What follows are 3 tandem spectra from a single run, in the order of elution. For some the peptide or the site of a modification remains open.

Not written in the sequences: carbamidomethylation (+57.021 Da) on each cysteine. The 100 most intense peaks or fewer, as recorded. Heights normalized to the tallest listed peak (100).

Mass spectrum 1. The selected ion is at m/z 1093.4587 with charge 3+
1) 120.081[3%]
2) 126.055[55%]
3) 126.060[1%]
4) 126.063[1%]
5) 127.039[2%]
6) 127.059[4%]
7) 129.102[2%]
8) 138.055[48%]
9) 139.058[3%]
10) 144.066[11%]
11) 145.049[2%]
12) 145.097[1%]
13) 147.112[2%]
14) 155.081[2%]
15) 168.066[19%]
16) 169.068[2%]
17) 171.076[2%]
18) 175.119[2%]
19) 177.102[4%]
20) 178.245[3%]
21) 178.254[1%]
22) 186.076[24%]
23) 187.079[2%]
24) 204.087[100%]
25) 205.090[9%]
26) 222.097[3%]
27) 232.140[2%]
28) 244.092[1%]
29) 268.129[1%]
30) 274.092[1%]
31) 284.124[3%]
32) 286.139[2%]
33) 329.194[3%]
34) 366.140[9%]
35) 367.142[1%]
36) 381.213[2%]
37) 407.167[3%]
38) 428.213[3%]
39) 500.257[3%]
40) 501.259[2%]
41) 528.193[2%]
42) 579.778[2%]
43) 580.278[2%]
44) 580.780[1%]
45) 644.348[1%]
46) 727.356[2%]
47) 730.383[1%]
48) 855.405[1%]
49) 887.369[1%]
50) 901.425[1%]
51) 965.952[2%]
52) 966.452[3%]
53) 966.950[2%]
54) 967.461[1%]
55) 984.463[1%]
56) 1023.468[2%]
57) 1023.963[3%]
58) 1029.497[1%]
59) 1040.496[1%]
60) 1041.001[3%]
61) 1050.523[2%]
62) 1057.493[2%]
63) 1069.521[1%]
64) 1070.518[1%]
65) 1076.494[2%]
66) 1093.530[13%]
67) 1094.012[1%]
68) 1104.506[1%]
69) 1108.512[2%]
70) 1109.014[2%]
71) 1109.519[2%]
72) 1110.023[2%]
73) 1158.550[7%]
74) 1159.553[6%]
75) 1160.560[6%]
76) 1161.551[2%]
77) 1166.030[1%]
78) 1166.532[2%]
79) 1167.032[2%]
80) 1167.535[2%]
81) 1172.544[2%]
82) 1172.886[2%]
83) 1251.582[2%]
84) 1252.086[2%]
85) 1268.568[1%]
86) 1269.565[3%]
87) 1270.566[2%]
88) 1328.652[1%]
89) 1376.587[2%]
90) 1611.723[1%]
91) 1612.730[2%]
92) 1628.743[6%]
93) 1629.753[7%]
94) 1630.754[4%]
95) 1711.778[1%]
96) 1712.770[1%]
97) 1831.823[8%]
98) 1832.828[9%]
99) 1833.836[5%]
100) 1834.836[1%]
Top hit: VDLEDFENNTAYAK carrying about 1648 Da of N-glycan of unsettled composition, taking the precursor as the M+2 isotope peak (strong, 90%)
Assigned peaks:
m/z 147.112: y1
m/z 381.213: y3
m/z 1057.493: y9
m/z 129.102: y1-H2O
m/z 138.055: HexNAc fragment
m/z 144.066: HexNAc fragment
m/z 168.066: HexNAc-2H2O
m/z 186.076: HexNAc-H2O
m/z 204.087: HexNAc
m/z 366.140: HexHexNAc
m/z 528.193: Hex2HexNAc
m/z 1628.743: Y0
m/z 1831.823: Y1
m/z 244.092: int EN
m/z 120.081: imm(F)
m/z 139.058: HexNAc fragment 13C
m/z 169.068: HexNAc-2H2O 13C
m/z 187.079: HexNAc-H2O 13C
m/z 205.090: HexNAc 13C
m/z 367.142: HexHexNAc 13C
m/z 1629.753: Y0 13C
m/z 1630.754: Y0 13C2
m/z 1832.828: Y1 13C
m/z 1833.836: Y1 13C2
m/z 1834.836: Y1 13C3

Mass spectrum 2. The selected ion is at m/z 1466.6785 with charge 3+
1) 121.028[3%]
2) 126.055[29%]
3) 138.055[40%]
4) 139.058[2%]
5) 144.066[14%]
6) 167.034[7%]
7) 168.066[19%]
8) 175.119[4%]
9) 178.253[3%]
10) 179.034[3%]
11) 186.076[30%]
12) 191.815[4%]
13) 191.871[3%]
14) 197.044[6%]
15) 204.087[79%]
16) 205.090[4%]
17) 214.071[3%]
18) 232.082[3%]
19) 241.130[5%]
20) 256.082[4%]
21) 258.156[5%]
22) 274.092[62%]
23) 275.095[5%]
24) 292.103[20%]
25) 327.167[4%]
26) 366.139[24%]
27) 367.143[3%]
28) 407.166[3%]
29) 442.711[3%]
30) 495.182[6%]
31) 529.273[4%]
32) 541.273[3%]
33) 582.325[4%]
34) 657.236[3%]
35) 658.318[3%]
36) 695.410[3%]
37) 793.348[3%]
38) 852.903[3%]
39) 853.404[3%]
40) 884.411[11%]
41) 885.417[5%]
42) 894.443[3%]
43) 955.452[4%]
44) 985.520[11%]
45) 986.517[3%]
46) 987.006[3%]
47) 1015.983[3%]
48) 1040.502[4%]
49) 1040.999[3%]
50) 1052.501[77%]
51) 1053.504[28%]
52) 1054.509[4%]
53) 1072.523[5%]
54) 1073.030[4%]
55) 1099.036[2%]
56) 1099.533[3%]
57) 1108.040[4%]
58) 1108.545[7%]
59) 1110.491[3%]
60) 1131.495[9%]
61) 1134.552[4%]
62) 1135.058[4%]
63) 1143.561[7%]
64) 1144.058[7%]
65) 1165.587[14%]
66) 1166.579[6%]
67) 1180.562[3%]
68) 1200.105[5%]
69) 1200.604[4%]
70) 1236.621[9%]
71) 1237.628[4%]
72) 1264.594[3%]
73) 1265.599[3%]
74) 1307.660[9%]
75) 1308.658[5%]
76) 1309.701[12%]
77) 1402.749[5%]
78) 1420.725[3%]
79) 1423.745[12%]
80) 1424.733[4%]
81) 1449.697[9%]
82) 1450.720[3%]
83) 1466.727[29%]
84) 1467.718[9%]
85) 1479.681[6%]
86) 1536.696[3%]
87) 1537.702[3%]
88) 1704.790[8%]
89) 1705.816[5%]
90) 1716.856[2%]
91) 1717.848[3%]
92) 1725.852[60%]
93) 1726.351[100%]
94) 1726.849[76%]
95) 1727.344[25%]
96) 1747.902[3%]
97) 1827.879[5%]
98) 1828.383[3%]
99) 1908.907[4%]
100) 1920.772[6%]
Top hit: TRPGEAGPGASGPESGAGPAPTQLAALPAPEEAGPER plus O-linked sugar of composition HexNAc1Hex1NeuAc2 (+947.323 Da), site not determined (strong, 90%)
Assigned peaks:
m/z 175.119: y1
m/z 529.273: y5
m/z 658.318: y6
m/z 884.411: y8
m/z 442.711: y8 2+
m/z 955.452: y9
m/z 1052.501: y10
m/z 1165.587: y11
m/z 1236.621: y12
m/z 1307.660: y13
m/z 258.156: b2
m/z 541.273: b5
m/z 894.443: b10
m/z 1264.594: b14
m/z 1479.681: b17
m/z 1536.696: b18
m/z 1704.790: b20
m/z 852.903: b20 2+
m/z 1015.983: b23 2+
m/z 1072.523: b24 2+
m/z 1108.040: b25 2+
m/z 1143.561: b26 2+
m/z 1200.105: b27 2+
m/z 241.130: b2-NH3
m/z 1099.036: b25-H2O 2+
m/z 1134.552: b26-H2O 2+
m/z 138.055: HexNAc fragment
m/z 144.066: HexNAc fragment
m/z 168.066: HexNAc-2H2O
m/z 186.076: HexNAc-H2O
m/z 204.087: HexNAc
m/z 274.092: NeuAc-H2O
m/z 292.103: NeuAc
m/z 366.139: HexHexNAc
m/z 657.236: HexHexNAcNeuAc
m/z 1725.852: Y0 2+
m/z 327.167: int PTQ
m/z 582.325: int PTQLAA
m/z 139.058: HexNAc fragment 13C
m/z 205.090: HexNAc 13C
m/z 275.095: NeuAc-H2O 13C
m/z 367.143: HexHexNAc 13C
m/z 853.404: b20 2+ 13C
m/z 885.417: y8 13C
m/z 1053.504: y10 13C
m/z 1054.509: y10 13C2
m/z 1073.030: b24 2+ 13C
m/z 1099.533: b25-H2O 2+ 13C
m/z 1108.545: b25 2+ 13C
m/z 1135.058: b26-H2O 2+ 13C
m/z 1144.058: b26 2+ 13C
m/z 1200.604: b27 2+ 13C
m/z 1237.628: y12 13C
m/z 1265.599: b14 13C
m/z 1308.658: y13 13C
m/z 1537.702: b18 13C
m/z 1726.351: Y0 2+ 13C
m/z 1726.849: Y0 2+ 13C2
m/z 1727.344: Y0 2+ 13C3

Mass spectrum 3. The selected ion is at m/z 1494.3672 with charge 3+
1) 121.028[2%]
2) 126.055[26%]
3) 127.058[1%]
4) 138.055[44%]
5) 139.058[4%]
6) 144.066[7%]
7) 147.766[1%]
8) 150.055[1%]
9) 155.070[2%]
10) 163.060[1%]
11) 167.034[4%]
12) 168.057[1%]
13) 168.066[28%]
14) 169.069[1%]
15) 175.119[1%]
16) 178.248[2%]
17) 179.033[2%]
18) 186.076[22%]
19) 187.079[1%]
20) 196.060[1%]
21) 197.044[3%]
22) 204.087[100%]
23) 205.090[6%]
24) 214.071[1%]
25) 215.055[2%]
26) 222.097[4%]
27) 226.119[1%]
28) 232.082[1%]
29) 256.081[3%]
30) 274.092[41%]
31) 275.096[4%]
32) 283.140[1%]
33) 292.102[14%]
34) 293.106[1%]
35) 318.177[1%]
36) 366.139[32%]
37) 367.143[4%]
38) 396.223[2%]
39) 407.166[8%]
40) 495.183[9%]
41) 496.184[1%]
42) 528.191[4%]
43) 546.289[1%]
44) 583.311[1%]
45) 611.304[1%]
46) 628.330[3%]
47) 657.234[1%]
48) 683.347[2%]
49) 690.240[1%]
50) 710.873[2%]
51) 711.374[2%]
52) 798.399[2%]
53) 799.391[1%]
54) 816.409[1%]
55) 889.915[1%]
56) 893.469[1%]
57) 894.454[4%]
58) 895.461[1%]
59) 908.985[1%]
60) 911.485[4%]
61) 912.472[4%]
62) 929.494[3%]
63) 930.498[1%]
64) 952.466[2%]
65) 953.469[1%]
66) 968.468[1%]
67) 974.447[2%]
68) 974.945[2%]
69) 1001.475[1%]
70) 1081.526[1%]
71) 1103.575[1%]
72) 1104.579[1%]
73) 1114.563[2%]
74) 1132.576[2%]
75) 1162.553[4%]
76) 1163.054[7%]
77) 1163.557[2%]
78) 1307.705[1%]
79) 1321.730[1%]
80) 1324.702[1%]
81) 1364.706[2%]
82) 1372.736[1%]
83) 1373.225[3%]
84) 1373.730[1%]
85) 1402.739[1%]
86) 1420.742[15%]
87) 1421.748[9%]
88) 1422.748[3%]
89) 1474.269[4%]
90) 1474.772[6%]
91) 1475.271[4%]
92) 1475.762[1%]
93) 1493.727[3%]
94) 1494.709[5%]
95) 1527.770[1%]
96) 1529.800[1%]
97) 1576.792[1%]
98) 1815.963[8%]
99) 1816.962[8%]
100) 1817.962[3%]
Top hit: none found

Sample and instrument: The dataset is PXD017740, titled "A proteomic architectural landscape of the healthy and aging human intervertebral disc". Species of origin: Homo sapiens. Recorded for this sample: material: intervertebral disc; extract: 4M guanidine hydrochloride extract, tryptic peptides; fraction: high pH reversed-phase fraction 2. Proteolysis was carried out with trypsin. Spectra from Orbitrap Fusion Lumos, fragmentation method HCD.